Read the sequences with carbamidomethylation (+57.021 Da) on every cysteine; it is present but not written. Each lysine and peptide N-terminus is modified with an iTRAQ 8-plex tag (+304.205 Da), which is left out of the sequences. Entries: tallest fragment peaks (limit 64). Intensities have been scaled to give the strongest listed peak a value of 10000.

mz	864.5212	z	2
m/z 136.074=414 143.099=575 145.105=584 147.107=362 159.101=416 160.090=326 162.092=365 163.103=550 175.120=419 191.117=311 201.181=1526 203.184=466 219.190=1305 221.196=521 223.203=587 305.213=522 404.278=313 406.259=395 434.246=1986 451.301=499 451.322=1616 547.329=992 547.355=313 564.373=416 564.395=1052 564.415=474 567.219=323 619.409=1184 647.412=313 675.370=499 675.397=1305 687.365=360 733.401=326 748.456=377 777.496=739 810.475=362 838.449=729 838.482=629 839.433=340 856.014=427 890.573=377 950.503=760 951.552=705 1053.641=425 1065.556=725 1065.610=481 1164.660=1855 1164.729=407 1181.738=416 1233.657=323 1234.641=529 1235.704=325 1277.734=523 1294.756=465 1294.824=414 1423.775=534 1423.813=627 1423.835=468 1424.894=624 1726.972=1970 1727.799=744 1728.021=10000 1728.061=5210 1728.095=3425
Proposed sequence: ELQYINVLK - 0.99
Modified residues: only the fixed ones; Elemental formula: C66[13C]14H134N18[15N]2O21; Calculated monoisotopic mass: 1727.0443 Da; Share of listed intensity explained: 30%; Backbone bonds with an ion: 7 of 8; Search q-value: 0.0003; Residues the ladder does not order: N6-V7
Annotated peaks: {"1728.061": "precursor", "1164.660": "b7", "451.322": "y1", "675.397": "b3", "564.395": "y2", "547.329": "b2", "838.449": "b4", "951.552": "b5", "1277.734": "b8", "305.213": "whole tag", "856.014": "precursor-NH3++", "1053.641": "y6", "1181.738": "y7", "136.074": "immonium Y", "1294.824": "y8", "406.259": "a1", "647.412": "a3"}

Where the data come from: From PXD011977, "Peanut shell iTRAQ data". Organism of origin: Arachis hypogaea. Recorded for this sample: run type: fraction series; material: shell; extract: high-pH reversed-phase peptide fraction; itraq channels: mixed treatment conditions. Proteins were cut into peptides with trypsin. Which instrument? TripleTOF 5600.